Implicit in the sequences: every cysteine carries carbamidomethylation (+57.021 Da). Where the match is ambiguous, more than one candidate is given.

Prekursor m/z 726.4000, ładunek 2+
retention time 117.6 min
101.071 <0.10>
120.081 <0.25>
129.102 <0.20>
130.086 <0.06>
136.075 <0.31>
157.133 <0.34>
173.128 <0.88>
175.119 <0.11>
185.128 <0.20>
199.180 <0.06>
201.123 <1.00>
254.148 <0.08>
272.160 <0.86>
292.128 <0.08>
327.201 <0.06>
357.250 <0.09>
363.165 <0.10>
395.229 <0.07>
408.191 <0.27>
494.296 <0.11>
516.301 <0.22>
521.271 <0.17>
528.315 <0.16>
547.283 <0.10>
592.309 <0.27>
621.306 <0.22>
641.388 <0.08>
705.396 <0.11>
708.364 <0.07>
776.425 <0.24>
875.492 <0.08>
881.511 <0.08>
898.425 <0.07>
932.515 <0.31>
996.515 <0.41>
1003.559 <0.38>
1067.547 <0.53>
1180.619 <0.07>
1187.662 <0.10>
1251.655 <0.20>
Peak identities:
408.191,y(3) +M[Oxidation]NK
521.271,y(4) +L
592.309,y(5) +A
705.396,y(6) +L
776.425,y(7) +A
996.515,y(9) +GY
1067.547,y(10) +A
1180.619,y(11) +I
1251.655,y(12) +A
201.123,b(2) +TV
272.160,b(3) +A
129.102,y(1)-H2O
130.086,y(1)-NH3
875.492,y(8)-CH4SO
932.515,y(9)-CH4SO
254.148,b(3)-H2O
173.128,a(2)
157.133,internal-AI-CO
185.128,internal-AI
292.128,internal-AGY
363.165,internal-AGYA
136.075,imm(Y)
Peptide call: TVAIAGYALALM[Oxidation]NK, probability 0.99
Error: +0.0 ppm | Cleavages seen: 9 of 13 | Specificity: one end was not made by the enzyme | Order not shown by the fragments: T1-V2, G6-Y7, M12-K14

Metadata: Digestion was done with trypsin. The instrument was Q Exactive Plus.